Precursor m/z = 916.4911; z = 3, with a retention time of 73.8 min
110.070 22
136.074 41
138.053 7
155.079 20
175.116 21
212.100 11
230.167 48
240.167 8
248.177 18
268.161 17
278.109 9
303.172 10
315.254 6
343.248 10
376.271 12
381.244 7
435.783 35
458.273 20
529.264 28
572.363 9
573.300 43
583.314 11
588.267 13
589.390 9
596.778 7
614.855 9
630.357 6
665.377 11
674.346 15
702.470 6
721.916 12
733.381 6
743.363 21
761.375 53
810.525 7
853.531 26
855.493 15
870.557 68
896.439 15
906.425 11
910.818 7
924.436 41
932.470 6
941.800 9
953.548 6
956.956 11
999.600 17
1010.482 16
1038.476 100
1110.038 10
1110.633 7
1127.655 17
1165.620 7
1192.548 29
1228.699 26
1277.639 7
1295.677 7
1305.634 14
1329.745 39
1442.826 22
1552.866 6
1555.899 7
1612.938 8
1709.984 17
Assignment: [+229.1629]-LDDTSYNPGLLTTQEPAIGK[+229.1629]R
Probability correct: 99%
Modifications: a TMT 6/10/11-plex tag on the N-terminus and a TMT 6/10/11-plex tag on K20 | Share of listed intensity explained: 82% | Cleavages seen: 18 of 20 | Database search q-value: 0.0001 | From protein: Junctional cadherin 5-associated protein (Jcad, Q5DTX6) | Protein positions: 451-471 | Observed mass: 2746.451 Da | Residues whose order the peaks leave open: P16-A17, G19-K20
Annotation: y1 at 175.12; y3 at 589.39; y4 at 702.47; y6 at 870.56; y6++ at 435.78; y7 at 999.60; y8 at 1127.66; y9 at 1228.70; y9++ at 614.86; y10 at 1329.75; y10++ at 665.38; y11 at 1442.83; y11++ at 721.92; y12 at 1555.90; y13 at 1612.94; y14 at 1709.98; y14++ at 855.49; b1 at 343.25; b2 at 458.27; b3 at 573.30; b4 at 674.35; b5 at 761.38; b6 at 924.44; b7 at 1038.48; b9 at 1192.55; b10 at 1305.63; y3-NH3 at 572.36; y6-NH3 at 853.53; y8-NH3 at 1110.63; b5-H2O at 743.36; b6-H2O at 906.43; a1 at 315.25; a5 at 733.38; a6 at 896.44; a7 at 1010.48; a10 at 1277.64; parent-NH3+++ at 910.82; PG internal at 155.08; NP internal at 212.10; PGL internal at 268.16; YN internal at 278.11; PGLL internal at 381.24; immonium Y at 136.07; tag ion at 230.17

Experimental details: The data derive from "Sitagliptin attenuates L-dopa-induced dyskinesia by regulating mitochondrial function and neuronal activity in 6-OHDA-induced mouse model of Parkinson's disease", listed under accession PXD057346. Species sampled: Mus musculus. Sample conditions: run type: fraction series; material: striatum; mixed conditions: vehicle + L-dopa and sitagliptin + L-dopa; fraction: fraction 01. Digestion protease: trypsin. Instrument: Orbitrap Exploris 240 (fragmentation by HCD).